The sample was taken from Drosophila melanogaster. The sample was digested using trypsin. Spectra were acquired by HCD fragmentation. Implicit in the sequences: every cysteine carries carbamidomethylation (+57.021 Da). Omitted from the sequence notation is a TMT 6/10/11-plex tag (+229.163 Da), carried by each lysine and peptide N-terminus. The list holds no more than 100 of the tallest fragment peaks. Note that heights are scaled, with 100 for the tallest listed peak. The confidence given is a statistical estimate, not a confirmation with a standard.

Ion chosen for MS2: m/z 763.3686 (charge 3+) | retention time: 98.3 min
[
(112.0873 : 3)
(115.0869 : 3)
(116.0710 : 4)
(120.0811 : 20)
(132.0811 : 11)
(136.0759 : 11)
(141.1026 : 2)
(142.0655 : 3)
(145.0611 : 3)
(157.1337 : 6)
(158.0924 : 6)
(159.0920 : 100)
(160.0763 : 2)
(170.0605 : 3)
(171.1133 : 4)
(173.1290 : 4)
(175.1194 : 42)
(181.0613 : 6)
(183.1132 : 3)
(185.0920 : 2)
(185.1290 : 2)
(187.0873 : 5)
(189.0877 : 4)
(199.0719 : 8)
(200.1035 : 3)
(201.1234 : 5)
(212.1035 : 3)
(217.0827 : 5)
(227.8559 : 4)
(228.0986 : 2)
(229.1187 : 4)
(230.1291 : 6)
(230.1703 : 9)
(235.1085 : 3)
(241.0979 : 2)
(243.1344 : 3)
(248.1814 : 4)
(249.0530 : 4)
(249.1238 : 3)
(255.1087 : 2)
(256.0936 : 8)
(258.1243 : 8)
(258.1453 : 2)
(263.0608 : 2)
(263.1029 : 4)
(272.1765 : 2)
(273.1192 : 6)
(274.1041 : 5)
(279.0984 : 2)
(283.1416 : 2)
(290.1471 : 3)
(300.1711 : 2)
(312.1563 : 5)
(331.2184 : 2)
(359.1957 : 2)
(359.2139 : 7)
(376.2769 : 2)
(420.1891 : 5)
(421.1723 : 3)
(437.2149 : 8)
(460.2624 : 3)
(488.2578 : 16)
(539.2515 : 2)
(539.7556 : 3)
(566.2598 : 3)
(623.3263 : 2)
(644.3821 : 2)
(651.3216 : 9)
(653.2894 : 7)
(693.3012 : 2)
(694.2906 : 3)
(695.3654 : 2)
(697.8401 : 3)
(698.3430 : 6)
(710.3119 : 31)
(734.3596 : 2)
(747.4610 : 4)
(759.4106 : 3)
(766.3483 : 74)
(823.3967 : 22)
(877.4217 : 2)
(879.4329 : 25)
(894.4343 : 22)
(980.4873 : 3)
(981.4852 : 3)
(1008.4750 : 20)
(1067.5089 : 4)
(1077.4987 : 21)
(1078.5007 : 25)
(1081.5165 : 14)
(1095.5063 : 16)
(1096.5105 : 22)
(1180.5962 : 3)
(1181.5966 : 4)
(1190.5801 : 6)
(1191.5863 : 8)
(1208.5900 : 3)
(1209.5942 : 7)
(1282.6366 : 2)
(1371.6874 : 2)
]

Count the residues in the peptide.
Number of residues: 17.

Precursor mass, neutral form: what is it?
In daltons, 2287.084, from (m/z − 1.00728) × 3.

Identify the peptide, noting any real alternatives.
EEYDLESLWAIGSEFDR [high]

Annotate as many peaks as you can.
112.0873 [imm R-17] | 120.0811 [imm F] | 136.0759 [imm Y] | 145.0611 [internal GS] | 157.1337 [internal AI-28] | 158.0924 [y1-17] | 159.0920 [imm W] | 171.1133 [internal IG] | 173.1290 [internal SL-28] | 175.1194 [y1] | 183.1132 [internal SL-18] | 185.1290 [internal AI] | 189.0877 [internal ES-28] | 199.0719 [internal ES-18] | 201.1234 [internal SL] | 217.0827 [internal ES] | 229.1187 [internal DL] | 230.1291 [internal WA-28] | 230.1703 [intact tag] | 235.1085 [internal FD-28] | 243.1344 [internal LE] | 256.0936 [internal GSE-18] | 258.1243 [internal WA] | 258.1453 [internal IGS] | 263.1029 [internal FD] | 272.1765 [internal LW-28] | 273.1192 [y2-17] | 274.1041 [internal GSE] | 279.0984 [internal YD] | 290.1471 [y2] | 300.1711 [internal LW] | 331.2184 [a1] | 359.2139 [b1] | 420.1891 [y3-17] | 421.1723 [internal GSEF] | 437.2149 [y3] | 460.2624 [a2] | 488.2578 [b2] | 566.2598 [y4] | 623.3263 [a3] | 651.3216 [b3] | 653.2894 [y5] | 710.3119 [y6] | 766.3483 [b4] | 823.3967 [y7] | 879.4329 [b5] | 894.4343 [y8] | 1008.4750 [b6] | 1067.5089 [a7] | 1077.4987 [b7-18] | 1078.5007 [b7-18+i] | 1095.5063 [b7] | 1180.5962 [a8] | 1181.5966 [a8+i] | 1190.5801 [b8-18] | 1191.5863 [b8-18+i] | 1208.5900 [b8]

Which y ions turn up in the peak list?
y1, y2, y3, y4, y5, y6, y7 and y8.

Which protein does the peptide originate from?
Mitochondrial assembly of ribosomal large subunit protein 1 (312, Q9U3Y9), residues 196 to 212.